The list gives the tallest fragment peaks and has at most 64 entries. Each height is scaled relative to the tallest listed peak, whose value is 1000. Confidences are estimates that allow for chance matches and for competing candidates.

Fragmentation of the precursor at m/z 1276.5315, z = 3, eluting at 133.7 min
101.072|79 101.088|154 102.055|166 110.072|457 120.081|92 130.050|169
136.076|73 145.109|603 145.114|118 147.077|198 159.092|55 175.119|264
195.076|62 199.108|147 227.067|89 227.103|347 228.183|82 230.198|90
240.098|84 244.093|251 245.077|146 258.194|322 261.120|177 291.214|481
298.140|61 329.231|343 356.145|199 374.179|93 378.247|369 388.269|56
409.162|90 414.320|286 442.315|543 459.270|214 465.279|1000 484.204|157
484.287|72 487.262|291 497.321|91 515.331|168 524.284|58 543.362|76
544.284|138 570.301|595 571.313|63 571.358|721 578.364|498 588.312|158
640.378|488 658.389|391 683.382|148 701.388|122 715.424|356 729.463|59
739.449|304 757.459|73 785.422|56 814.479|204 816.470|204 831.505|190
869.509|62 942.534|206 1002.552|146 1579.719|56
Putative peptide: [iTRAQ4plex]-IALESVGQPEEQM[Oxidation]ES[Phospho]GNC[Carbamidomethyl]S[Phospho]GGDDDWTHLSSK[iTRAQ4plex]
How sure: 99%
Modifications: an iTRAQ 4-plex tag on the N-terminus, oxidation on M13, phosphorylation on S15, carbamidomethylation on C18, phosphorylation on S19 and an iTRAQ 4-plex tag on K31 | Elemental formula: C145[13C]6H237N41[15N]2O65P2S2 | Precursor mass error: +2.8 ppm | Bond coverage: 15 of 30 | From protein: Sequestosome-1 (Sqstm1, Q64337) | Protein positions: 316-346 | Observed mass: 3826.573 Da
Peak labels: 101.072 imm Q; 102.055 imm E; 110.072 imm H; 145.109 cleaved tag; 159.092 imm W; 199.108 int(PE-CO); 227.103 int(PE); 230.198 a1; 258.194 b1; 291.214 y1; 329.231 b2; 356.145 int(PEE); 378.247 y2; 414.320 a3; 442.315 b3; 465.279 y3; 484.204 int(QPEE); 543.362 a4; 571.358 b4; 578.364 y4; 640.378 b5-H2O; 658.389 b5; 715.424 y5; 729.463 a6; 739.449 b6-H2O; 757.459 b6; 814.479 b7; 816.470 y6; 942.534 b8; 1002.552 y7

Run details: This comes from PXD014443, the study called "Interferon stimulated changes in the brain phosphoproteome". This sample is of Mus musculus origin. Recorded for this sample: material: primary astrocytes; extract: singly phosphorylated peptides; fraction: 2. Proteins were subjected to digestion with trypsin. The mass spectrometer used for acquisition was Q Exactive.